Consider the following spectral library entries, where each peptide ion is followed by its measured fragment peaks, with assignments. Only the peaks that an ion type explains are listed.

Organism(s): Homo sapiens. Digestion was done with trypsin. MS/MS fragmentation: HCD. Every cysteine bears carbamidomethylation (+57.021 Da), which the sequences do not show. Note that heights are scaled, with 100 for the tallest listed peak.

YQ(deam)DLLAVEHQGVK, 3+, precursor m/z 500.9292
129.103,"5.2" "y1-H2O+"
130.087,"4.8" "y1-NH3+"
136.076,"100.0" "immonium Y"
147.113,"7.2" "y1+"
185.128,"4.0" "internal LA"
199.181,"3.7" "internal LL-CO"
201.124,"21.1" "internal DL-CO"
227.175,"3.5" "internal LL"
229.119,"18.9" "internal DL"
245.077,"11.7" "internal Q(deam)D"
265.119,"37.8" "a2+"
266.125,"6.1" "internal HQ"
293.114,"11.5" "b2+"
303.203,"4.2" "y3+"
342.203,"9.5" "internal DLL"
358.161,"8.7" "internal Q(deam)DL"
398.720,"3.9" "y7++"
408.141,"9.7" "b3+"
413.243,"8.3" "internal DLLA"
414.236,"4.1" "y4-NH3+"
431.262,"7.5" "y4+"
434.238,"7.6" "y8++"
490.783,"9.1" "y9++"
568.322,"14.8" "y5+"
604.837,"10.1" "y11++"
669.361,"6.2" "y12++"
679.352,"5.4" "y6-H2O+"
697.364,"24.9" "y6+"
796.433,"23.4" "y7+"
867.470,"39.2" "y8+"
980.561,"10.1" "y9+"
Confidence: 0.99

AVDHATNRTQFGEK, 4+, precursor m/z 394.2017
102.056,"14.3" "immonium E"
110.072,"76.2" "immonium H"
120.082,"29.9" "immonium F"
129.103,"69.4" "y1-H2O+"
130.087,"58.7" "y1-NH3+"
143.119,"87.5" "a2+"
147.114,"58.8" "y1+"
171.114,"12.2" "b2+"
209.105,"15.2" "internal HA"
225.099,"23.6" "internal DH-CO"
253.094,"76.5" "internal DH"
258.146,"9.9" "a3+"
324.132,"14.3" "internal DHA"
333.179,"11.9" "y3+"
352.163,"15.0" "internal VDH"
430.220,"79.7" "y11+++"
468.562,"81.6" "y12+++"
480.248,"12.0" "y4+"
490.255,"14.2" "y8++"
501.586,"42.2" "y13+++"
540.778,"35.5" "y9++"
567.293,"10.5" "y10-H2O++"
576.297,"100.0" "y10++"
644.826,"26.8" "y11++"
702.341,"19.8" "y12++"
Confidence: 0.99

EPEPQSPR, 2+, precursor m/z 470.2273
175.118,"5.7" "y1+"
199.107,"6.2" "a2+"
209.091,"46.2" "b2-H2O+"
226.118,"18.2" "internal PQ"
227.102,"3.0" "b2+"
272.170,"30.5" "y2+"
284.147,"16.7" "y5-NH3++"
292.660,"96.7" "y5++"
313.148,"3.4" "internal PQS"
338.132,"13.8" "b3-H2O+"
359.202,"49.4" "y3+"
405.705,"3.9" "y7++"
487.259,"22.4" "y4+"
584.312,"100.0" "y5+"
695.347,"22.6" "y6-H2O+"
713.356,"26.3" "y6+"
Confidence: 0.99